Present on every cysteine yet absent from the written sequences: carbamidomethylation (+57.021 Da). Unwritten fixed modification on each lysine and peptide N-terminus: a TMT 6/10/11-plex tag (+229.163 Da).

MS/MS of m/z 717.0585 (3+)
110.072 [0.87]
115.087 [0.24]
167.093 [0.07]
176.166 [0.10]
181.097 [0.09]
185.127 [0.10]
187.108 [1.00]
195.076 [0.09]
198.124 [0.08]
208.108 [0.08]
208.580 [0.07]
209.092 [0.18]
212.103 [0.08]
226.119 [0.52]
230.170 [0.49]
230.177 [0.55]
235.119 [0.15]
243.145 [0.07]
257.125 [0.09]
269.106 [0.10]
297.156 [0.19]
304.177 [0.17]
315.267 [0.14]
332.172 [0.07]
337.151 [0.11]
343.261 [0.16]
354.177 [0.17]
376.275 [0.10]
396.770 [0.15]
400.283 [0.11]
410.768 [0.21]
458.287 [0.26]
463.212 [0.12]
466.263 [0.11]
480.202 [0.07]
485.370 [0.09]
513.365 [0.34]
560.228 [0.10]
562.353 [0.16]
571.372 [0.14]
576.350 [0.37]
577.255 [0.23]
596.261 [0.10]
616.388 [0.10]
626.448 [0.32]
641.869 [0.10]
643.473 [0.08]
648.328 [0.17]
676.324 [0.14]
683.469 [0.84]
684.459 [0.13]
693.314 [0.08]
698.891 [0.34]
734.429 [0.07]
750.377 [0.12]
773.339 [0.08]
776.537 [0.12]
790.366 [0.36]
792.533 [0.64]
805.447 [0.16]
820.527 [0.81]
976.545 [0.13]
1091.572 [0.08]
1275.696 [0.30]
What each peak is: [(110.072, "imm(H)"), (187.108, "y2"), (198.124, "PQ-28 internal"), (212.103, "NP internal"), (226.119, "PQ internal"), (230.170, "whole tag"), (235.119, "HP internal"), (257.125, "QQ internal"), (269.106, "HM internal"), (297.156, "y3-18"), (332.172, "HPP internal"), (343.261, "b1"), (354.177, "PQQ internal"), (400.283, "b2"), (410.768, "b6^2"), (463.212, "PPHM internal"), (480.202, "PHMN internal"), (485.370, "a3"), (513.365, "b3"), (576.350, "b9^2"), (577.255, "PPHMN internal"), (626.448, "b4"), (641.869, "b10^2"), (676.324, "PPHMNV internal"), (683.469, "b5"), (693.314, "PHMNVN internal"), (698.891, "b11^2"), (792.533, "a6"), (805.447, "b13^2"), (820.527, "b6")]
Suggested sequence: IGLLGHPPHMNVNPQQPA
Confidence in the match: 99%
Share of listed intensity explained: 64%; Cleavages seen: 11 of 17; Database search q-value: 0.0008; Precursor neutral mass: 2148.154 Da; Order not shown by the fragments: P7-H9, V12-N13, P14-Q16, P17-A18

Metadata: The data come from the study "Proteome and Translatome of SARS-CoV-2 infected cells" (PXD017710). The sample under study is from Homo sapiens. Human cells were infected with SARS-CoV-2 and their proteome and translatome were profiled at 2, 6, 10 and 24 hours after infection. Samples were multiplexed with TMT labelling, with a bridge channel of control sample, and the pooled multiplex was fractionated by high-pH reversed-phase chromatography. The sample: run type: fraction series; material: cells; fraction: 7. The sample was digested using trypsin. Data were collected with HCD fragmentation on Q Exactive HF.